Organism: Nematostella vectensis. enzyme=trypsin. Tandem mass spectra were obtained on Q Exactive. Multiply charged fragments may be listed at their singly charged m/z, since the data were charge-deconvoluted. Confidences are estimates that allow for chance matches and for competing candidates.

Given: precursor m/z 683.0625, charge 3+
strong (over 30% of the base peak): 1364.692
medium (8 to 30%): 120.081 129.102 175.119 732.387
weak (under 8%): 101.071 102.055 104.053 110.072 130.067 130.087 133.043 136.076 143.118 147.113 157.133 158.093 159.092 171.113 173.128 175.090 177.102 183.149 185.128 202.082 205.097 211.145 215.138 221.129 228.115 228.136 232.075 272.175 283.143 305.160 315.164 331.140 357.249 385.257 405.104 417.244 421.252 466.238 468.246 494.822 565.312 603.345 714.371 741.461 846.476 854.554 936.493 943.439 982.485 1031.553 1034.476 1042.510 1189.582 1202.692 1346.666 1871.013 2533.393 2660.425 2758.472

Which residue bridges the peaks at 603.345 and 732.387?
The step is 129.042; glutamate (E) has residue mass 129.043 and matches it.

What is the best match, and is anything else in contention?
LNTHVKPLIWIESVIER (confidence 99%)

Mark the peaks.
mz,ion
102.06,imm E
110.07,imm H
158.09,y1-NH3
159.09,imm W
175.12,y1
228.14,b2
417.24,y3
466.24,b4
565.31,b5
603.35,y5
714.37,y6-H2O
732.39,y6
1031.55,y8
1202.69,b10

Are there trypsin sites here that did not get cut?
Zero missed sites.

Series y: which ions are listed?
y1, y3, y5, y6 and y8.